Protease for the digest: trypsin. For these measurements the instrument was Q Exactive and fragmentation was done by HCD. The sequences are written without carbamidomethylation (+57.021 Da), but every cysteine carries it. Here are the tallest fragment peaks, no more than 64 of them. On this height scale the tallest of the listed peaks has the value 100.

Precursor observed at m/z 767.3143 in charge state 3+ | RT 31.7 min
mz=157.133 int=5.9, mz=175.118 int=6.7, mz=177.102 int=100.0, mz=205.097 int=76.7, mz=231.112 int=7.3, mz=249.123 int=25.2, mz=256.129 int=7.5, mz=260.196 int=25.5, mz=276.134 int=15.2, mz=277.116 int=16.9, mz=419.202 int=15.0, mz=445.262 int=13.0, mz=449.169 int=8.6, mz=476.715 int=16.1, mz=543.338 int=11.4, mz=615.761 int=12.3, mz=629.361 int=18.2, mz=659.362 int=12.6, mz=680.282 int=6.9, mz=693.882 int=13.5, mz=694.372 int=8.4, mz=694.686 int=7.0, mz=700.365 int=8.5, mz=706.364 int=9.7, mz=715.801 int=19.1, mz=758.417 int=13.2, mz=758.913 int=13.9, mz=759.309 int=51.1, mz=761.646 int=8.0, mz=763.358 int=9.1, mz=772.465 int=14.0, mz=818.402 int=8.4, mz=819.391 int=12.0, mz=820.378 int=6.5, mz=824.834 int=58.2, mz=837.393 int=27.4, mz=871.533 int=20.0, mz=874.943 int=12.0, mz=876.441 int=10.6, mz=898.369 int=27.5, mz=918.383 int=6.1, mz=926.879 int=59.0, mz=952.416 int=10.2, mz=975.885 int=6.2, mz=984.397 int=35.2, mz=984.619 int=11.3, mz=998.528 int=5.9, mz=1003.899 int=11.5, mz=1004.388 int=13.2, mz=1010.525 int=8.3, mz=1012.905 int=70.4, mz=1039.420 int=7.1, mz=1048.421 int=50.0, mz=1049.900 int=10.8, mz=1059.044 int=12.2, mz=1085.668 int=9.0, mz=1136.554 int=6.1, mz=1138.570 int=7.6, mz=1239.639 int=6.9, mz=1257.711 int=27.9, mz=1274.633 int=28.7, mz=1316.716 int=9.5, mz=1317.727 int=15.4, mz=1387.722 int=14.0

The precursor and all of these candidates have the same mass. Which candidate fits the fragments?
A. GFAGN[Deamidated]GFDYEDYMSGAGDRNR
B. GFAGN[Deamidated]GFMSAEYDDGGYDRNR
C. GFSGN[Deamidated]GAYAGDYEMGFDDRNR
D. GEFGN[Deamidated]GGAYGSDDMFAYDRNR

B
The matched b and y ions number 10 for A, 18 for B, 4 for C and 2 for D.

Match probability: 0.99
Fragment ions: 175.118 y(1) +R | 445.262 y(3) +RN | 837.393 y(7) | 419.202 y(7)++ | 952.416 y(8) +D | 476.715 y(8)++ | 615.761 y(10)++ +YD | 680.282 y(11)++ +E | 715.801 y(12)++ +A | 759.309 y(13)++ +S | 824.834 y(14)++ +M | 898.369 y(15)++ +F | 926.879 y(16)++ +G | 984.397 y(17)++ +N[Deamidated] | 1012.905 y(18)++ +G | 1048.421 y(19)++ +A | 205.097 b(2) +GF | 276.134 b(3) +A | 819.391 y(7)-H2O | 975.885 y(17)-NH3++ | 1003.899 y(18)-H2O++ | 1004.388 y(18)-NH3++ | 1039.420 y(19)-H2O++ | 177.102 a(2)